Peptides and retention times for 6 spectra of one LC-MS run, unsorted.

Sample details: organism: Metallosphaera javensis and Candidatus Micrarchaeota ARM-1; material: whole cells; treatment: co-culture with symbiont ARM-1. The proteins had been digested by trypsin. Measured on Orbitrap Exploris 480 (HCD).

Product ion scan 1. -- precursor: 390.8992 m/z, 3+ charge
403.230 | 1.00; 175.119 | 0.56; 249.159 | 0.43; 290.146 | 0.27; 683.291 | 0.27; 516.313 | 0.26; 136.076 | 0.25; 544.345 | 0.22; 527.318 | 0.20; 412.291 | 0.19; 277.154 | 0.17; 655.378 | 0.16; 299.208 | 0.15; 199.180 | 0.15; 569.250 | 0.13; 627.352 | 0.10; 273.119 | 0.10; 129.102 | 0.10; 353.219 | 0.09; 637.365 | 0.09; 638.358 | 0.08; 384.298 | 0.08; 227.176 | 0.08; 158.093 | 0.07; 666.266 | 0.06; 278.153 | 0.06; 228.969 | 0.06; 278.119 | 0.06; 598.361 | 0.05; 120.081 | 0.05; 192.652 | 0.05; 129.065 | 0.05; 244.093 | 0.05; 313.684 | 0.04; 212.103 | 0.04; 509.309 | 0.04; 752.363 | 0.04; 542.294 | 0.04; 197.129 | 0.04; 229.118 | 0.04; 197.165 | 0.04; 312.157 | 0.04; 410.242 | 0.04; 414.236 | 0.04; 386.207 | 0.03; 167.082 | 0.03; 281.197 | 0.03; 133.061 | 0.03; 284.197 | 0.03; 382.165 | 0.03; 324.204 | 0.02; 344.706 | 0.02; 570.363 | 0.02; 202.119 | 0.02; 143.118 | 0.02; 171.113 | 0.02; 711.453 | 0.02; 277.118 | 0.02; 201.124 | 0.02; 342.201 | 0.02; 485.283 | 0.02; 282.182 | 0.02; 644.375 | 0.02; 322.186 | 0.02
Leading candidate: KGLIDQILDR
Conf.: confident, 99%
Peak annotations:
175.119 y1+
290.146 y2+
403.230 y3+
202.119 y3++
516.313 y4+
644.375 y5+
299.208 b3+
412.291 b4+
527.318 b5+
655.378 b6+
158.093 y1-NH3+
273.119 y2-NH3+
386.207 y3-NH3+
627.352 y5-NH3+
313.684 y5-H2O++
281.197 b3-H2O+
282.182 b3-NH3+
509.309 b5-H2O+
637.365 b6-H2O+
384.298 a4+
143.118 internal-GL-CO
171.113 internal-GL
199.180 internal-LI-CO
201.124 internal-ID-CO
227.176 internal-LI
229.118 internal-ID
244.093 internal-DQ
284.197 internal-GLI
342.201 internal-LID
Retention time: 52.8 min

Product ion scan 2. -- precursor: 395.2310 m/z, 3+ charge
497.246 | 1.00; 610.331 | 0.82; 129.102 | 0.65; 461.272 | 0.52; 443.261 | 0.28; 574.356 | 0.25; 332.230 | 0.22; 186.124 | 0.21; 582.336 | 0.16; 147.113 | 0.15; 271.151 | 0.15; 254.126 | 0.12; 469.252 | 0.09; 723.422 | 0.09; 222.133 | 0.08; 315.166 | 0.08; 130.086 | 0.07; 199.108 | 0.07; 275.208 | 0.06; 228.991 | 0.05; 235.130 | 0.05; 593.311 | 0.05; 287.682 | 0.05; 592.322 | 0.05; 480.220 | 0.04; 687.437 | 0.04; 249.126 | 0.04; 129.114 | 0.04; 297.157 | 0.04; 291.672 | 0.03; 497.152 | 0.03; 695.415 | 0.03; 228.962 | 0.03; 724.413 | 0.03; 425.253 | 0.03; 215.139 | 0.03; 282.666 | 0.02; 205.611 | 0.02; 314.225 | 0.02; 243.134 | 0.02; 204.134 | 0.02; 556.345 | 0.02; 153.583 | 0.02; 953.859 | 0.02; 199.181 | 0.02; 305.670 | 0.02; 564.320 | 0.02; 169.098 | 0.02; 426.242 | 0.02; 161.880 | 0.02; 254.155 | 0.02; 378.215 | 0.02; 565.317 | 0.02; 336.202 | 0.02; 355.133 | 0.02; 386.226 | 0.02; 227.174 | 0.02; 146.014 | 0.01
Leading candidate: NRPELLEGKK
Conf.: confident, 99%
Peak annotations:
147.113 y1+
275.208 y2+
332.230 y3+
461.272 y4+
574.356 y5+
287.682 y5++
687.437 y6+
271.151 b2+
497.246 b4+
249.126 b4++
610.331 b5+
305.670 b5++
129.102 y1-H2O+
130.086 y1-NH3+
443.261 y4-H2O+
222.133 y4-H2O++
556.345 y5-H2O+
254.126 b2-NH3+
480.220 b4-NH3+
592.322 b5-H2O+
297.157 b5-NH3++
469.252 a4+
582.336 a5+
186.124 internal-GK
199.181 internal-LL-CO
215.139 internal-EL-CO
227.174 internal-LL
243.134 internal-EL
315.166 internal-EGK
129.114 imm R
Retention time: 17.6 min

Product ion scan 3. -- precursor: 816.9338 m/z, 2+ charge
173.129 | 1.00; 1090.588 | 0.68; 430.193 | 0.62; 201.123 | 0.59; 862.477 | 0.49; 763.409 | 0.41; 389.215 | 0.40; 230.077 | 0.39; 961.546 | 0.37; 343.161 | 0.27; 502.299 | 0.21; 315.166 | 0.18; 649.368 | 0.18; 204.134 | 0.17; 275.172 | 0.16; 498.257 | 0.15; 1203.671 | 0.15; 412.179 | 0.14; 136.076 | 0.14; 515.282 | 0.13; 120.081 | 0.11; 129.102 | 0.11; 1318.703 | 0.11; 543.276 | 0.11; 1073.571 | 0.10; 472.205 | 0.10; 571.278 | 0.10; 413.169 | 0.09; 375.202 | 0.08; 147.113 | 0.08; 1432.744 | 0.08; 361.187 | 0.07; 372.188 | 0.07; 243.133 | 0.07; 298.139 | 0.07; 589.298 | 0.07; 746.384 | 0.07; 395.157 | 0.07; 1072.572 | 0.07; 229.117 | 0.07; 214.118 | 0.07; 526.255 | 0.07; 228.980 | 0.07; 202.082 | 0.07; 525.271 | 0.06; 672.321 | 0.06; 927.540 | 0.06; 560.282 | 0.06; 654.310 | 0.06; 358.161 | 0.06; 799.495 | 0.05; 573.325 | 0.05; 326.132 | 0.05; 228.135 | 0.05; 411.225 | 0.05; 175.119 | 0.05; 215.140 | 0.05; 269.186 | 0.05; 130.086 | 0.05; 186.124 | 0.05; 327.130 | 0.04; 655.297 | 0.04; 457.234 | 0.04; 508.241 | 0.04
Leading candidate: SLNDIEVVNFLNAGK
Conf.: confident, 99%
Peak annotations:
147.113 y1+
204.134 y2+
275.172 y3+
389.215 y4+
502.299 y5+
649.368 y6+
763.409 y7+
862.477 y8+
961.546 y9+
1090.588 y10+
1203.671 y11+
1318.703 y12+
1432.744 y13+
201.123 b2+
315.166 b3+
430.193 b4+
543.276 b5+
672.321 b6+
129.102 y1-H2O+
130.086 y1-NH3+
186.124 y2-H2O+
372.188 y4-NH3+
746.384 y7-NH3+
1072.572 y10-H2O+
1073.571 y10-NH3+
298.139 b3-NH3+
412.179 b4-H2O+
413.169 b4-NH3+
525.271 b5-H2O+
526.255 b5-NH3+
654.310 b6-H2O+
655.297 b6-NH3+
173.129 a2+
515.282 a5+
202.082 internal-ND-CO
214.118 internal-VN
215.140 internal-IE-CO
228.135 internal-LN
229.117 internal-DI
230.077 internal-ND
243.133 internal-IE
343.161 internal-LND
358.161 internal-DIE
361.187 internal-VNF
375.202 internal-NFL
472.205 internal-NDIE
120.081 imm F
Retention time: 71.0 min

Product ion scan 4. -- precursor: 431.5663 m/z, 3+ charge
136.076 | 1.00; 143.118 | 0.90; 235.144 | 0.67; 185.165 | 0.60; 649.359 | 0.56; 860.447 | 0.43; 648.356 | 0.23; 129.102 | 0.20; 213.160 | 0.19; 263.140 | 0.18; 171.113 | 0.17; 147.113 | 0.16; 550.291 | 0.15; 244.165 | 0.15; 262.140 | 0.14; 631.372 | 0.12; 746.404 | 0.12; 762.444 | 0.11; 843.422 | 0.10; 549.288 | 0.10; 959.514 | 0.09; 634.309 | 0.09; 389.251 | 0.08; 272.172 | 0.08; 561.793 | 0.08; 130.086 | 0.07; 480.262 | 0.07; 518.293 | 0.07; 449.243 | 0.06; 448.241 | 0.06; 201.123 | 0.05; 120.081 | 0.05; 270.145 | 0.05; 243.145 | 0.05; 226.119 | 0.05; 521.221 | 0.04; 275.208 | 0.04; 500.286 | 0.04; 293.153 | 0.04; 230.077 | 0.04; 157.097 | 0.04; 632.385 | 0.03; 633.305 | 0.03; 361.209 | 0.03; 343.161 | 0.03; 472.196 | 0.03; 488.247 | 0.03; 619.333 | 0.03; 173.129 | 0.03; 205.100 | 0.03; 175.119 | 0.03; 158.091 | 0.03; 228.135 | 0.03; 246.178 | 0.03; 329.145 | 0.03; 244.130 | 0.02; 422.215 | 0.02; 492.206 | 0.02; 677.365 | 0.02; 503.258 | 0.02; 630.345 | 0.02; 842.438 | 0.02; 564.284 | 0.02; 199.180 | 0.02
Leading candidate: AVYVNDLENKK
Conf.: confident, 99%
Peak annotations:
147.113 y1+
275.208 y2+
389.251 y3+
518.293 y4+
631.372 y5+
746.404 y6+
860.447 y7+
959.514 y8+
480.262 y8++
561.793 y9++
171.113 b2+
129.102 y1-H2O+
130.086 y1-NH3+
500.286 y4-H2O+
842.438 y7-H2O+
843.422 y7-NH3+
422.215 y7-NH3++
143.118 a2+
230.077 internal-ND
235.144 internal-VY-CO
243.145 internal-NK
263.140 internal-VY
329.145 internal-VND
343.161 internal-NDL
492.206 internal-YVND
136.076 imm Y
Apparently also in the isolation window: VIVTSVDK (2+, m/z 430.76): b2+ 213.160, y2+ 262.140, y3+ 361.209, y4+ 448.241, y5+ 549.288, y6+ 648.356
Retention time: 24.2 min

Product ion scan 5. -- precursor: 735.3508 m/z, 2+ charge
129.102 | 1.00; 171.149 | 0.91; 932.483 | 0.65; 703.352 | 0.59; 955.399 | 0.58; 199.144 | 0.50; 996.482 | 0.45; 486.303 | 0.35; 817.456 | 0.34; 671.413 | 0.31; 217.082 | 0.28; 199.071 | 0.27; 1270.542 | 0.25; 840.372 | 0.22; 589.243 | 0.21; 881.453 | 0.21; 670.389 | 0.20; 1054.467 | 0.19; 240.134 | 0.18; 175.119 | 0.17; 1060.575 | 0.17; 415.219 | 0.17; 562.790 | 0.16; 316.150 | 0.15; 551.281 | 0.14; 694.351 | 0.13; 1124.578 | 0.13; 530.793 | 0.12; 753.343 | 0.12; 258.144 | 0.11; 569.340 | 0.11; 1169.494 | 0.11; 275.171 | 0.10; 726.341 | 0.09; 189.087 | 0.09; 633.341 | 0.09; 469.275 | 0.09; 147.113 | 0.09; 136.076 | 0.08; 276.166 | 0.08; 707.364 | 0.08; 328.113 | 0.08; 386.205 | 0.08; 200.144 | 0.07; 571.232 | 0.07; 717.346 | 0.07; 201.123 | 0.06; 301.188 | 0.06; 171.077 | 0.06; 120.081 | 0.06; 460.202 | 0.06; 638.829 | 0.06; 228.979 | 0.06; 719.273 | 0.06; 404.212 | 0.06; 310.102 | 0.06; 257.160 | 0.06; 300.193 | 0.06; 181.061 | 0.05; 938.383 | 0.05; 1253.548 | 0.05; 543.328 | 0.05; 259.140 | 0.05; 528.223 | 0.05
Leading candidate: (ac)-SSEKDFTM(ox)PITR
Conf.: confident, 99%
Peak annotations:
175.119 y1+
276.166 y2+
486.303 y4+
633.341 y5+
881.453 y7+
996.482 y8+
1124.578 y9+
562.790 y9++
217.082 b2+
589.243 b5+
259.140 y2-NH3+
469.275 y4-NH3+
569.340 y5-CH4SO+
670.389 y6-CH4SO+
817.456 y7-CH4SO+
932.483 y8-CH4SO+
1060.575 y9-CH4SO+
530.793 y9-CH4SO++
199.071 b2-H2O+
328.113 b3-H2O+
571.232 b5-H2O+
189.087 a2+
703.352 precursor-CH4SO++
726.341 precursor-H2O++
460.202 internal-SEKD
120.081 imm F
Retention time: 35.4 min

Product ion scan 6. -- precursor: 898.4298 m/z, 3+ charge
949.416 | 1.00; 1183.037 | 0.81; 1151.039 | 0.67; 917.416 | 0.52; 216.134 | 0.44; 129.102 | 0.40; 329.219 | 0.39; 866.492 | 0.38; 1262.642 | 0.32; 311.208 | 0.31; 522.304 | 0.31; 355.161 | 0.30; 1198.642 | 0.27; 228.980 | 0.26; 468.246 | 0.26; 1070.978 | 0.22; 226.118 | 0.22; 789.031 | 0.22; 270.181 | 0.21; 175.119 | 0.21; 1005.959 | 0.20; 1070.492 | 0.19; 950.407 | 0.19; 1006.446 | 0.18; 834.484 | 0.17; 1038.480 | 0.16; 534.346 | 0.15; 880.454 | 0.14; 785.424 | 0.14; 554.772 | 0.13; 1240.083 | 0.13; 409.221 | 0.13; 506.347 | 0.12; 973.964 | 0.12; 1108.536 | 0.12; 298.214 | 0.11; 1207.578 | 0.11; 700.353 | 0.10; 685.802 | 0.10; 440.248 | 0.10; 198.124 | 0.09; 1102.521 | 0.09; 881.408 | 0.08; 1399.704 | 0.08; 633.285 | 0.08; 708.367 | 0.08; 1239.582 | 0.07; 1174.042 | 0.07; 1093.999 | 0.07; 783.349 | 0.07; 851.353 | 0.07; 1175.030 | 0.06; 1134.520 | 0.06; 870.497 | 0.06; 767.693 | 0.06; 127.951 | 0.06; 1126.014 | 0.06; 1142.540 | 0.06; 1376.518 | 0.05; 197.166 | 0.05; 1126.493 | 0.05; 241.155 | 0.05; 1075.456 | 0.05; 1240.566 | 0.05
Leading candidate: SKLPQEIPVSEDM(ox)DERDADIAYR
Conf.: confident, 99%
Peak annotations:
175.119 y1+
409.221 y3+
522.304 y4+
708.367 y6+
1108.536 y9+
554.772 y9++
685.802 y11++
851.353 y14++
949.416 y16++
1005.959 y17++
1070.492 y18++
1134.520 y19++
1183.037 y20++
789.031 y20+++
1239.582 y21++
216.134 b2+
329.219 b3+
917.416 y16-CH4SO++
973.964 y17-CH4SO++
1038.480 y18-CH4SO++
1151.039 y20-CH4SO++
1174.042 y20-H2O++
1207.578 y21-CH4SO++
198.124 b2-H2O+
311.208 b3-H2O+
355.161 internal-PQE
468.246 internal-LPQE
1240.083 y21++ 13C
Retention time: 40.7 min